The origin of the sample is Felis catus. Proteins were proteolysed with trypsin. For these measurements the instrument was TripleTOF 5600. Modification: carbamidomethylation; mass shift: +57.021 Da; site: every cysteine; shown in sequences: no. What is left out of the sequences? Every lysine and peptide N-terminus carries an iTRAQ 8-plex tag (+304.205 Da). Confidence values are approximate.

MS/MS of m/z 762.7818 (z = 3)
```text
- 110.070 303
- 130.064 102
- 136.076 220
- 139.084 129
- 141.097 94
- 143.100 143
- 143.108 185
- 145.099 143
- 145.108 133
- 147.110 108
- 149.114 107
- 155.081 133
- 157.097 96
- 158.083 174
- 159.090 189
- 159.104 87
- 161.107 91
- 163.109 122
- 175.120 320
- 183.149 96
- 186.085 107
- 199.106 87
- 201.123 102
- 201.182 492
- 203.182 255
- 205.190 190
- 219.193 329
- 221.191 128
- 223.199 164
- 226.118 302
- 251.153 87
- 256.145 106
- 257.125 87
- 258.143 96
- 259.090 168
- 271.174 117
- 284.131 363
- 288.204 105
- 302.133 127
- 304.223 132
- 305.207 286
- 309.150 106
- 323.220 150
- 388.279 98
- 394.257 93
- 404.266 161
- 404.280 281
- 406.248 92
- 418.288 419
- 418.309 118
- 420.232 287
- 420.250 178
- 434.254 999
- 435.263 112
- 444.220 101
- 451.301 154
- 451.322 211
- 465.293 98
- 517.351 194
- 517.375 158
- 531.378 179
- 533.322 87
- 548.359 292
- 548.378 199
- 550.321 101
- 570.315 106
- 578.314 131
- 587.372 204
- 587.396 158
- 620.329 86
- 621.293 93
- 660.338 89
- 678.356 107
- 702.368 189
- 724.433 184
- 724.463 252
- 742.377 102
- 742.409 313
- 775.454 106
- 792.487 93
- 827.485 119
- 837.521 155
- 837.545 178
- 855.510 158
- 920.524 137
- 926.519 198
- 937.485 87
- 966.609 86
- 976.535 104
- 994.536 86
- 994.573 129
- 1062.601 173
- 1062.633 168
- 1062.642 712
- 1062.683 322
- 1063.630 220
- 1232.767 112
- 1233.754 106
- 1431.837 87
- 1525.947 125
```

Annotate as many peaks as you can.
- y_1 +R, 175.12
- y_2 +L, 288.20
- y_5 +SLV, 587.40
- y_6 +H, 724.43
- y_7 +L, 837.52
- y_9 +PQ, 1062.64
- y_11 +GL, 1232.77
- y_13 +AQ, 1431.84
- b_1 +E, 434.25
- b_5, 742.41
- b_7 +LA, 926.52
- y_2-NH3, 271.17
- y_15-H2O++, 792.49
- b_3-H2O, 570.32
- internal AQG, 257.13
- imm. H, 110.07

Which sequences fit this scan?
#1 EPGPGLAQGLPQLHSLVLR (0.99)